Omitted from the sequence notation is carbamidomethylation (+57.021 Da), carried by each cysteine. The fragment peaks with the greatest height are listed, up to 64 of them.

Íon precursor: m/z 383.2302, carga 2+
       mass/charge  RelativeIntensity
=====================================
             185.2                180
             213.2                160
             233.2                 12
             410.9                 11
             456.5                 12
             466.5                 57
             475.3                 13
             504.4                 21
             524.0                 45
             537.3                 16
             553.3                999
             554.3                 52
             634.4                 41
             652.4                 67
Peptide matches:
  IVSAFTK | 0.99
Mods: none | Precursor mass error: +3.4 ppm | Explained intensity: 92% | Source protein: Uncharacterized protein (Bd1904, Q6MLV0) | Residues: 117-123 | Organism: Bdellovibrio bacteriovorus | Measured neutral mass: 764.446 Da | Order not shown by the fragments: A4-K7
Peak identities:
| m/z | ion |
|---|---|
| 553.3 | y5 |
| 185.2 | a2 |
| 213.2 | b2 |
| 652.4 | y6 |
| 466.5 | y4 |
| 554.3 | y5 isotope |
| 634.4 | y6-18 |

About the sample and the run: Sample details: organism: Bdellovibrio bacteriovorus; material: cells; extract: sucrose gradient top fraction (soluble cytosolic proteins); method: LTQ Orbitrap Velos, CID, 120 min stepped gradient. Enzyme used for proteolysis: trypsin. Precursor fragmentation: CID. Fragment tolerance: 0.5 m/z.